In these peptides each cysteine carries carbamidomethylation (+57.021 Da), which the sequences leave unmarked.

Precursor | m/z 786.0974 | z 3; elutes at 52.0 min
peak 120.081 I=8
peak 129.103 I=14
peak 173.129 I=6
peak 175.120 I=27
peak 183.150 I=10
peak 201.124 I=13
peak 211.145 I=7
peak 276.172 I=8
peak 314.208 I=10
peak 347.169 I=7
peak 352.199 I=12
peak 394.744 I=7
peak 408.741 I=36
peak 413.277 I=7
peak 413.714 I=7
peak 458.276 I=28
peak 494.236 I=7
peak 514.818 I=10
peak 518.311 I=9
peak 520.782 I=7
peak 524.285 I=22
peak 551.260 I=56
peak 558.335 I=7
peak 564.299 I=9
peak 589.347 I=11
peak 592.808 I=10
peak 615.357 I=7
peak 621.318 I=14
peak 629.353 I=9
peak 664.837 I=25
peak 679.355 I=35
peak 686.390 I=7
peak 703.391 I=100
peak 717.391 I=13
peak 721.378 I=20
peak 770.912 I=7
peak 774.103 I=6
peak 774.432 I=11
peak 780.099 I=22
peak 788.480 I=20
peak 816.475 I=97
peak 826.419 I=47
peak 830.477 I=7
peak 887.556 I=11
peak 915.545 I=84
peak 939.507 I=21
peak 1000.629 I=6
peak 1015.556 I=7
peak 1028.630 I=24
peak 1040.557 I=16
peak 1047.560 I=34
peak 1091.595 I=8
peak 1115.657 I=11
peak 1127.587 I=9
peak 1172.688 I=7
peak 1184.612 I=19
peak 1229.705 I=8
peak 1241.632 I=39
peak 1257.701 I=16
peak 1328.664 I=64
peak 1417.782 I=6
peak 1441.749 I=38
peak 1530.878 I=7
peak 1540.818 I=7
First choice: RTLFANIVLSGGSTLFKGFGDR
Confidence: firm, 99%
Explained intensity: 85% | Taxon: Homo sapiens | Neutral mass: 2355.270 Da | Order not fixed by the main ion series: R1-F4, G20-D21
Peaks accounted for:
F immonium 120.08
internal LS-CO 173.13
y1 175.12
internal LS 201.12
internal FK 276.17
y3 347.17
b6(2+) 352.20
b7(2+) 408.74
internal IVLS 413.28
y7(2+) 413.71
b8(2+) 458.28
y4 494.24
b9(2+) 514.82
b4 518.31
y9(2+) 520.78
y5 551.26
b10(2+) 558.34
y10(2+) 564.30
b5 589.35
y11(2+) 592.81
b12(2+) 615.36
y12(2+) 621.32
y13(2+) 664.84
y6 679.36
b6 703.39
y14(2+) 721.38
y15(2+) 770.91
p-H2O(3+) 780.10
a7 788.48
b7 816.48
y7 826.42
b8 915.55
y8 939.51
a9 1000.63
b9 1028.63
y9 1040.56
b21(2+) 1091.60
b10 1115.66
y10 1127.59
b11 1172.69
y11 1184.61
b12 1229.71
y12 1241.63
y13 1328.66
b14 1417.78
y14 1441.75
b15 1530.88
y15 1540.82

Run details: The sample under study is from Homo sapiens. The enzyme used for digestion was trypsin. Precursors were fragmented using HCD.